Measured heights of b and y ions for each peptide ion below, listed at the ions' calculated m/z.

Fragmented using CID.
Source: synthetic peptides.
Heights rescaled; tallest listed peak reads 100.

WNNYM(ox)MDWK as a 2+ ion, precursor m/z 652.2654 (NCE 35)
301.130:25.9 b2
333.192:74.1 y2
415.172:7.4 b3
448.219:14.8 y3
502.204:7.4 y7++
578.236:14.8 b4
579.260:25.9 y4
725.271:11.1 b5
726.295:25.9 y5
856.312:7.4 b6
889.358:29.6 y6
971.339:81.5 b7
1003.401:100.0 y7
1117.444:22.2 y8
1157.418:18.5 b8

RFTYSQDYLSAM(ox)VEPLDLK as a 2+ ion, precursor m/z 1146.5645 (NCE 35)
585.361:25.0 y5
714.403:6.2 y6
783.378:6.2 b6
813.472:3.1 y7
854.388:3.1 b14++
898.405:43.8 b7
960.507:6.2 y8
1016.970:9.4 b17++
1031.544:6.2 y9
1061.469:12.5 b8
1073.512:12.5 b18++
1118.576:100.0 y10
1174.553:18.8 b9
1261.585:9.4 b10
1332.622:12.5 b11
1394.724:25.0 y12
1479.657:3.1 b12
1578.726:12.5 b13
1707.768:43.8 b14
1917.905:3.1 b16

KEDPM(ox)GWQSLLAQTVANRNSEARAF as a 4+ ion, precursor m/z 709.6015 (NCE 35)
309.134:1.0 b5++
340.672:1.0 y6++
355.513:2.0 y9+++
373.172:6.0 b3
393.224:2.0 y3
397.693:2.0 y7++
412.214:1.0 y11+++
430.684:6.0 b7++
464.262:9.0 y4
470.225:2.0 b4
475.744:12.0 y8++
488.583:5.0 y13+++
494.713:7.0 b8++
512.262:4.0 y14+++
532.765:18.0 y9++
538.229:13.0 b9++
549.957:8.0 y15+++
568.284:50.0 y10++
587.652:6.0 y16+++
593.304:10.0 y5
594.771:26.0 b10++
616.662:5.0 y17+++
617.260:10.0 b5
617.818:55.0 y11++
651.313:54.0 b11++
659.348:15.0 y18+++
668.342:61.0 y12++
674.281:10.0 b6
680.336:9.0 y6
681.342:27.0 b18+++
686.832:27.0 b12++
719.357:4.0 b19+++
721.375:2.0 y19+++
732.371:73.0 y13++
740.382:4.0 y20+++
748.367:16.0 b20+++
750.861:18.0 b13++
767.890:100.0 y14++
789.394:7.0 y21+++
791.381:8.0 b21+++
794.379:9.0 y7
801.385:27.0 b14++
815.061:3.0 b22+++
821.745:6.0 y22+++
824.432:90.0 y15++
850.919:11.0 b15++
860.361:15.0 b7
867.094:6.0 b23+++
880.974:8.0 y16++
886.438:19.0 b16++
890.773:21.0 b24+++
903.101:5.0 y24+++
924.490:44.0 y17++
943.459:14.0 b17++
950.480:3.0 y8
988.419:11.0 b8
1021.510:2.0 b18++
1075.451:2.0 b9
1078.531:3.0 b19++
1081.559:1.0 y19++
1183.587:5.0 y21++
1188.535:5.0 b10
1301.620:2.0 b11
1372.657:1.0 b12

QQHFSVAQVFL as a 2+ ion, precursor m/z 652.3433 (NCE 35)
279.170:34.0 y2
378.239:8.0 y3
394.183:2.0 b3
399.698:1.0 b7++
463.728:18.0 b8++
506.297:7.0 y4
513.262:63.0 b9++
524.285:3.0 y9++
541.252:2.0 b4
577.334:28.0 y5
586.796:100.0 b10++
588.314:5.0 y10++
628.284:4.0 b5
676.403:1.0 y6
727.352:12.0 b6
763.435:2.0 y7
798.389:10.0 b7
910.503:4.0 y8
926.448:23.0 b8
1025.516:66.0 b9
1047.562:1.0 y9
1172.585:1.0 b10

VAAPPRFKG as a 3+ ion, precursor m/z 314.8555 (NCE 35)
171.113:13.0 b2
242.150:1.0 b3
351.203:23.0 y3
386.727:100.0 y7++
422.245:69.0 y8++
604.357:1.0 y5